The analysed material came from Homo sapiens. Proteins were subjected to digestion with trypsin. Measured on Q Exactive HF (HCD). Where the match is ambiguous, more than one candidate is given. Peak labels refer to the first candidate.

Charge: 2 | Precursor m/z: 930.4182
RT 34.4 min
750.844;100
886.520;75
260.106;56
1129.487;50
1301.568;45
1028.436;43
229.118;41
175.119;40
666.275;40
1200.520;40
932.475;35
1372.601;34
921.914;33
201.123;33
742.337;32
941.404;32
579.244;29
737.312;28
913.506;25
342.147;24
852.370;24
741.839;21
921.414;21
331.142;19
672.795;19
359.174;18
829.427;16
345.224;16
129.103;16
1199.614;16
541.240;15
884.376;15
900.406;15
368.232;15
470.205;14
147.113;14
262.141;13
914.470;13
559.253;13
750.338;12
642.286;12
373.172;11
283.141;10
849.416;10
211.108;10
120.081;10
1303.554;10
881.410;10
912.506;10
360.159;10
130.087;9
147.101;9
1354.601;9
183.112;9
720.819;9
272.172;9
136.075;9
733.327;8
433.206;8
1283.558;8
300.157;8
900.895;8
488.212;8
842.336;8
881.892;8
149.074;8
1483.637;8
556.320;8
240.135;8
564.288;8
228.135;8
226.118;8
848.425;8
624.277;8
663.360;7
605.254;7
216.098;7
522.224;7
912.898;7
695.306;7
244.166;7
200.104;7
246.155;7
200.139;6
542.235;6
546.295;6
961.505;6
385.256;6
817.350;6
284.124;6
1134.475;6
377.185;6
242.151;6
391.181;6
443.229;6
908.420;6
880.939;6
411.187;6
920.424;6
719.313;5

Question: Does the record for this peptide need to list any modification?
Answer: No, none to report.

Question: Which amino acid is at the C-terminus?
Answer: Lysine (K)

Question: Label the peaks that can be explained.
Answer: [(120.081, "immonium F"), (129.103, "y1-H2O"), (130.087, "y1-NH3"), (147.113, "y1"), (200.104, "int(QA)"), (201.123, "a2"), (211.108, "b2-H2O"), (216.098, "int(ASG)"), (229.118, "b2"), (260.106, "int(MQ)"), (262.141, "y2"), (331.142, "int(MQA)"), (342.147, "b3-H2O"), (359.174, "int(VMQ)"), (360.159, "b3"), (373.172, "y3-H2O"), (391.181, "y3"), (470.205, "b4-H2O"), (488.212, "b4"), (522.224, "y4"), (541.240, "b5-H2O"), (542.235, "b5-NH3"), (559.253, "b5"), (579.244, "y5"), (642.286, "b6-H2O"), (666.275, "y6"), (719.313, "y7-H2O"), (737.312, "y7"), (741.839, "y15-H2O^2"), (742.337, "y15-H2O^2 iso1"), (750.844, "y15^2"), (884.376, "y8"), (921.414, "precursor-H2O^2"), (921.914, "precursor-H2O^2 iso1"), (941.404, "y9"), (1028.436, "y10"), (1129.487, "y11"), (1200.520, "y12"), (1283.558, "y13-H2O"), (1301.568, "y13"), (1354.601, "y14-H2O"), (1372.601, "y14"), (1483.637, "y15-NH3")]

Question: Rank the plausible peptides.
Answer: EVMQATATSGFASGMEDK, firm

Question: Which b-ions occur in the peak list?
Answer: b2, b3, b4 and b5.

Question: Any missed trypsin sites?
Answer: Missed sites: 0.